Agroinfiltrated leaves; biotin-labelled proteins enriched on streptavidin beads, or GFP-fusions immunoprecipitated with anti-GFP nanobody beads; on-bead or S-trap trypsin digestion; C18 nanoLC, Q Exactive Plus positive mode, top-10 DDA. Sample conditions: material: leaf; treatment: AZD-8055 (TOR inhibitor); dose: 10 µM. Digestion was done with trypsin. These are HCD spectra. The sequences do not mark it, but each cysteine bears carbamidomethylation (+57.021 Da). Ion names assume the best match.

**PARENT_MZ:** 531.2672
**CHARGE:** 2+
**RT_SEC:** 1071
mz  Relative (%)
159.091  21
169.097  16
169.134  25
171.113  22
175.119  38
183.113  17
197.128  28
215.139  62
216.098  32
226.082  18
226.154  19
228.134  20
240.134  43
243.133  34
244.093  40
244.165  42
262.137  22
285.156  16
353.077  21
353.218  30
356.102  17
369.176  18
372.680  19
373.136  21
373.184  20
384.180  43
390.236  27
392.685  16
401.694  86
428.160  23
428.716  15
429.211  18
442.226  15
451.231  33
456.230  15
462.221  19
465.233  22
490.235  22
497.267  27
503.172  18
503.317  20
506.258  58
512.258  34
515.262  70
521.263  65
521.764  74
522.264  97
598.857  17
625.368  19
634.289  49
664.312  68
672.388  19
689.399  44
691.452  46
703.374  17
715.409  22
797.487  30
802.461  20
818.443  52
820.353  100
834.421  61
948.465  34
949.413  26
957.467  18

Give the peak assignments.
159.09 -> immonium W; 216.10 -> a2; 226.08 -> b2-18; 244.09 -> b2; 262.14 -> y2; 373.14 -> b3; 390.24 -> y3; 429.21 -> internal-EWL; 503.32 -> y4; 522.26 -> prec-18(2+); 689.40 -> y5; 818.44 -> y6

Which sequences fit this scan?
NEEWLKDK [98%]

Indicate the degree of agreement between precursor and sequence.
Theoretical m/z = 531.2667, thus error = +0.9 ppm.